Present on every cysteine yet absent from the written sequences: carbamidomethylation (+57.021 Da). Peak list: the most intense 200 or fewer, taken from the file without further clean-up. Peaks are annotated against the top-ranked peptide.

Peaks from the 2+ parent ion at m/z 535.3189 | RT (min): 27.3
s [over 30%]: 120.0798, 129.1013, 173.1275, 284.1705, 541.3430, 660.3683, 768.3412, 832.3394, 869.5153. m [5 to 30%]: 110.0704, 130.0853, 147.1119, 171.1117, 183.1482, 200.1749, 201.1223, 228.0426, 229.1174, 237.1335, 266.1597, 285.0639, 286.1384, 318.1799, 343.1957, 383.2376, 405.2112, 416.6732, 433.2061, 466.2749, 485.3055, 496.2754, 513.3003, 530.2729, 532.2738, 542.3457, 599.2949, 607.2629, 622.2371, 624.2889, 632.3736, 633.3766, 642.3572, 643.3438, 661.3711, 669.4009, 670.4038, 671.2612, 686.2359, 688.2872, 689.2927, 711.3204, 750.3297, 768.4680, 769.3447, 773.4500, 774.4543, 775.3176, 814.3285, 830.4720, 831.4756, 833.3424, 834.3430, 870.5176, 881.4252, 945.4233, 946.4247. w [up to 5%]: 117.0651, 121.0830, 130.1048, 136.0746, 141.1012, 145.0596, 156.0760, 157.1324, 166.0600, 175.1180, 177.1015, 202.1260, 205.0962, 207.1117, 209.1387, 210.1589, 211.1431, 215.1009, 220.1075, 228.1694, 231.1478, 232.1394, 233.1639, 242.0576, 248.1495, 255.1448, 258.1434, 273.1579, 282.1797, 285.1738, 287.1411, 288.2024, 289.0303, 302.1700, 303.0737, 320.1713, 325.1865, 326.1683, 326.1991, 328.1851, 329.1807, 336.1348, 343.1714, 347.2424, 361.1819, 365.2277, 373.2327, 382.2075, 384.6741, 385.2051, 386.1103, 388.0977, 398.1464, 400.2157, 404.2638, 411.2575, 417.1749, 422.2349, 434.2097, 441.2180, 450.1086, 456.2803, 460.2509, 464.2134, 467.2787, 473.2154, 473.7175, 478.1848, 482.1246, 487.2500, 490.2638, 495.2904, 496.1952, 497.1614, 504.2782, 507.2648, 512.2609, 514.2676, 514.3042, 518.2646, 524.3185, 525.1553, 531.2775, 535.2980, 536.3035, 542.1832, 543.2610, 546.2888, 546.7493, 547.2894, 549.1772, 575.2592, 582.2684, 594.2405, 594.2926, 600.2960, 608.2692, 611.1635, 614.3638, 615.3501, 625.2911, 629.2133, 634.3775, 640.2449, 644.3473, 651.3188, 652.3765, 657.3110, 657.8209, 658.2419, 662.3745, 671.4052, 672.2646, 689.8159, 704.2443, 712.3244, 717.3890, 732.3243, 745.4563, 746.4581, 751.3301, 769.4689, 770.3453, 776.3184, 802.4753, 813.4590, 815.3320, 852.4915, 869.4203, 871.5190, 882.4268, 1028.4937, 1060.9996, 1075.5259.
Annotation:
ion	m/z
y1 +R	175.1180
y2 +I	288.2024
y5 +PGV	541.3430
y6 +Q	669.4009
y7 +V	768.4680
y8 +T	869.5153
b2 +TV	201.1223
b3 +T	302.1700
y5-NH3	524.3185
y6-NH3	652.3765
y8-NH3	852.4915
a2	173.1275
b2 isotope	202.1260
y5 isotope	542.3457
y6 isotope	670.4038
y6 2nd isotope	671.4052
y7 isotope	769.4689
y8 isotope	870.5176
y8 2nd isotope	871.5190
Best match: TVTVQPGVIR
How sure: confident
Molecular formula: C47H84N14O14
Calculated mass: 1068.6291 Da
Intensity explained: 15%
Bonds covered: 6 of 9
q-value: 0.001
From protein: D-lactate dehydrogenase (Cytochrome) (Fjoh_2129, A5FI06)
Precursor neutral mass: 1068.623 Da
Probable second peptide in the scan: KVDLGFIGSCM[Oxidation]VHK [z=3] - y1 147.1119, b2 228.1694, y2 284.1705, b3 343.1957, y3 383.2376, b4 456.2803, b5 513.3003, y4 530.2729, b6 660.3683, b7 773.4500, b8 830.4720

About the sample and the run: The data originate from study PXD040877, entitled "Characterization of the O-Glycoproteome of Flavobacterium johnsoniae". Taxonomy: Flavobacterium johnsoniae UW101. Digestion of the proteins employed trypsin. MS instrument: Orbitrap Fusion Lumos.